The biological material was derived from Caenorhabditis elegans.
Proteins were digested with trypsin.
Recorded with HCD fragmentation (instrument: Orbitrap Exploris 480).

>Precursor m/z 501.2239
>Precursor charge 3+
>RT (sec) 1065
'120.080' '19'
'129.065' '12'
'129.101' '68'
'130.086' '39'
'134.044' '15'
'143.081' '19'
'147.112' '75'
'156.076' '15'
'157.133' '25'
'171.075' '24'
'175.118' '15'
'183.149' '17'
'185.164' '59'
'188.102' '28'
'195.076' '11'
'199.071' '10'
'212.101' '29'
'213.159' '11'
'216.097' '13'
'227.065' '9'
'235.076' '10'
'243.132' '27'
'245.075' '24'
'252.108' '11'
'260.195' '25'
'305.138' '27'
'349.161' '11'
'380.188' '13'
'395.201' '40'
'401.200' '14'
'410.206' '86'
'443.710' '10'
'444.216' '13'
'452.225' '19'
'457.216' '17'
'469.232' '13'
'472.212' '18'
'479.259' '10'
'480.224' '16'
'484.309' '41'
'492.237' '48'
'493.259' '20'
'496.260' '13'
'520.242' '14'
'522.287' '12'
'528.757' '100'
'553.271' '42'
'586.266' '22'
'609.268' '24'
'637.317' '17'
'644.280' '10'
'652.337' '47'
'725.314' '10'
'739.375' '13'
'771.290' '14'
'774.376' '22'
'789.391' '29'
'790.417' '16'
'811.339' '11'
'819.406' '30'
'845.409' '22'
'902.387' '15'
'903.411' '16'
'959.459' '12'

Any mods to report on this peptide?
None.

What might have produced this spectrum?
NTDDPNAHDEFVK, 0.99

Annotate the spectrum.
120.080 = F immonium; 129.101 = y_1-H2O; 130.086 = y_1-NH3; 147.112 = y_1; 188.102 = a_2; 199.071 = b_2-NH3; 216.097 = b_2; 480.224 = y_8^2+; 520.242 = y_9-NH3^2+; 522.287 = y_4; 528.757 = y_9^2+; 586.266 = y_10^2+; 637.317 = y_5; 774.376 = y_6; 845.409 = y_7; 959.459 = y_8

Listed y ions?
y1, y4, y5, y6, y7, y8, y9 and y10.

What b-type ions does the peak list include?
b2.

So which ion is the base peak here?
That's y_9^2+ at m/z 528.757, in other words the last 9 residues (PNAHDEFVK), charge 2+.